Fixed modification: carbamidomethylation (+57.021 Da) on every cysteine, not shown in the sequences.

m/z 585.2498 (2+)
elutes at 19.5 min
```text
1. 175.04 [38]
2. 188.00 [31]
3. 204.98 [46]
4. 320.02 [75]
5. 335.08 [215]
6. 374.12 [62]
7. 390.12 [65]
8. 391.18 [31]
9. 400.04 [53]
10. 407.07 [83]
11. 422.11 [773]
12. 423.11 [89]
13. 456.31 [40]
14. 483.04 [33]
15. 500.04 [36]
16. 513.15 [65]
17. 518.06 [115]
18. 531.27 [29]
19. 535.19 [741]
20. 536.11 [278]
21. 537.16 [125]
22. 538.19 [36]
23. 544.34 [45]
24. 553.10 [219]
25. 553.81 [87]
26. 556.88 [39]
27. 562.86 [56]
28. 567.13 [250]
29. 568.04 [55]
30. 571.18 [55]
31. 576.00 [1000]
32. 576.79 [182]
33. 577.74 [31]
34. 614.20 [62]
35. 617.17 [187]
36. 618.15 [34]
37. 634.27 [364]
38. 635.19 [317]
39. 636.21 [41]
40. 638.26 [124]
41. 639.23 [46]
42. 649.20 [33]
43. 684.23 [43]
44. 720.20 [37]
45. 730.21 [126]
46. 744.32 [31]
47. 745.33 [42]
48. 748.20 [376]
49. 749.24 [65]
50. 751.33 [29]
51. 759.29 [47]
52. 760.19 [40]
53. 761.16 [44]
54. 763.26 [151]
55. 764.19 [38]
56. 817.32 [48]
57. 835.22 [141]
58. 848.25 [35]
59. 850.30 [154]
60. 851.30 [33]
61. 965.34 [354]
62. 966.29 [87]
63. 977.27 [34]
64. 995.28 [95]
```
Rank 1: GM(+15.99)DSEVLSCR
ID confidence: near certain
Competing matches: n/a
PTMs: oxidation on M2
Chemical formula: C44H76N14O19S2
Monoisotopic mass: 1168.4853 Da
Mass error: -0.2 ppm
Bonds covered: 8 of 9
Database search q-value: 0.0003
Neutral mass: 1168.485 Da
Residues the ladder does not order: G1-M2
Peak identities:
```text
1. 175.04 [38] "y1"
2. 188.00 [31] "none"
3. 204.98 [46] "b2"
4. 320.02 [75] "b3"
5. 335.08 [215] "y2"
6. 374.12 [62] "none"
7. 390.12 [65] "none"
8. 391.18 [31] "none"
9. 400.04 [53] "none"
10. 407.07 [83] "b4"
11. 422.11 [773] "y3"
12. 423.11 [89] "y3 13C"
13. 456.31 [40] "none"
14. 483.04 [33] "none"
15. 500.04 [36] "none"
16. 513.15 [65] "none"
17. 518.06 [115] "b5-H2O"
18. 531.27 [29] "none"
19. 535.19 [741] "y4"
20. 536.11 [278] "b5"
21. 537.16 [125] "b5 13C"
22. 538.19 [36] "none"
23. 544.34 [45] "none"
24. 553.10 [219] "none"
25. 553.81 [87] "none"
26. 556.88 [39] "none"
27. 562.86 [56] "none"
28. 567.13 [250] "none"
29. 568.04 [55] "none"
30. 571.18 [55] "none"
31. 576.00 [1000] "precursor-H2O^2+"
32. 576.79 [182] "none"
33. 577.74 [31] "none"
34. 614.20 [62] "none"
35. 617.17 [187] "b6-H2O"
36. 618.15 [34] "b6-H2O 13C"
37. 634.27 [364] "y5"
38. 635.19 [317] "none"
39. 636.21 [41] "none"
40. 638.26 [124] "none"
41. 639.23 [46] "none"
42. 649.20 [33] "none"
43. 684.23 [43] "none"
44. 720.20 [37] "none"
45. 730.21 [126] "b7-H2O"
46. 744.32 [31] "none"
47. 745.33 [42] "y6-H2O"
48. 748.20 [376] "b7"
49. 749.24 [65] "b7 13C"
50. 751.33 [29] "none"
51. 759.29 [47] "none"
52. 760.19 [40] "none"
53. 761.16 [44] "none"
54. 763.26 [151] "y6"
55. 764.19 [38] "y6 13C"
56. 817.32 [48] "b8-H2O"
57. 835.22 [141] "b8"
58. 848.25 [35] "none"
59. 850.30 [154] "y7"
60. 851.30 [33] "y7 13C"
61. 965.34 [354] "y8"
62. 966.29 [87] "y8 13C"
63. 977.27 [34] "b9-H2O"
64. 995.28 [95] "b9"
```

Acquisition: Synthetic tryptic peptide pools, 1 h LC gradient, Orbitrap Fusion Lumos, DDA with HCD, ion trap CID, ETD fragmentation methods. Fragmentation used: CID. MS2 resolution: low (0.5 m/z tolerance). These are synthetic peptides, not a digest.